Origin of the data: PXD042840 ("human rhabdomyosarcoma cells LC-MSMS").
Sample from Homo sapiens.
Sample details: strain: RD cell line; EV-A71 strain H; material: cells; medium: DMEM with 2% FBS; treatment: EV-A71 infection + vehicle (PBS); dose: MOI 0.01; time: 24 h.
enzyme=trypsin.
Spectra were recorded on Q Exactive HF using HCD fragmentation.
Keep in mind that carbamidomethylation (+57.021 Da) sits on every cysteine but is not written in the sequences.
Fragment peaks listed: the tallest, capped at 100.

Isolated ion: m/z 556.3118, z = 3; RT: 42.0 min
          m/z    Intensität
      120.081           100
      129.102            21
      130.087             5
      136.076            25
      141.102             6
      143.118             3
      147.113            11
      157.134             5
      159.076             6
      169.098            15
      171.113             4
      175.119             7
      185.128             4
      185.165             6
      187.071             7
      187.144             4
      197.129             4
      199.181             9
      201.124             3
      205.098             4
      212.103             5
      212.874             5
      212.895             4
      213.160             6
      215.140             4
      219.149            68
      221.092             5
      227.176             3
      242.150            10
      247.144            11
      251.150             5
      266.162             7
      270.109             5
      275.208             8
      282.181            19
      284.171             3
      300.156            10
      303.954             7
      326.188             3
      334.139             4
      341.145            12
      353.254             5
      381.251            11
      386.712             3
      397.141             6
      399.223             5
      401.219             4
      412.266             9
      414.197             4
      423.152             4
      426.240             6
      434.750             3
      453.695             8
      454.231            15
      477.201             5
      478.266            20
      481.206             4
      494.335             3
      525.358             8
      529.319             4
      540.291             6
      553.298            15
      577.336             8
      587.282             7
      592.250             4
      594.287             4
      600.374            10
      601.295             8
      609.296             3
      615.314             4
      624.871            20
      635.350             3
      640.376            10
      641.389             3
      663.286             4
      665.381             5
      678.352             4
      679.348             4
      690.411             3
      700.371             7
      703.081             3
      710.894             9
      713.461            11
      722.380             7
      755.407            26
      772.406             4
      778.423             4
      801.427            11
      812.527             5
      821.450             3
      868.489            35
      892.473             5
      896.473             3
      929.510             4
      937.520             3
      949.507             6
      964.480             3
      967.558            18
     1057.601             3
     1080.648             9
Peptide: FVGDPALVLN(+0.98)DIHKK
Estimated confidence: near certain
Alternative assignments: -
Monoisotopic mass: 1665.9090 Da
Precursor error: +2.7 ppm
Share of listed intensity explained: 56%
Bond coverage: 11 of 14
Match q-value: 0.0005
Source protein: Dystroglycan 1 (DAG1, Q14118)
Location: 612-626
Protein's organism: Homo sapiens
Measured neutral mass: 1665.914 Da
Assignments:
- 120.081: imm F
- 129.102: y1-H2O+
- 130.087: y1-NH3+
- 141.102: int(PA-CO)
- 147.113: y1+
- 157.134: int(AL-CO)
- 169.098: int(PA)
- 185.128: int(AL)
- 185.165: int(LV-CO)
- 213.160: int(LV)
- 219.149: a2+
- 247.144: b2+
- 251.150: int(IH)
- 266.162: int(HK)
- 270.109: int(GDP)
- 275.208: y2+
- 282.181: int(PAL)
- 341.145: int(GDPA)
- 381.251: int(PALV)
- 412.266: y3+
- 426.240: y7-NH3++
- 434.750: y7++
- 481.206: int(N(+0.98)DIH)
- 494.335: int(PALVL)
- 525.358: y4+
- 587.282: b6+
- 624.871: y11++
- 640.376: y5+
- 700.371: b7+
- 710.894: y13++
- 755.407: y6+
- 868.489: y7+
- 967.558: y8+
- 1080.648: y9+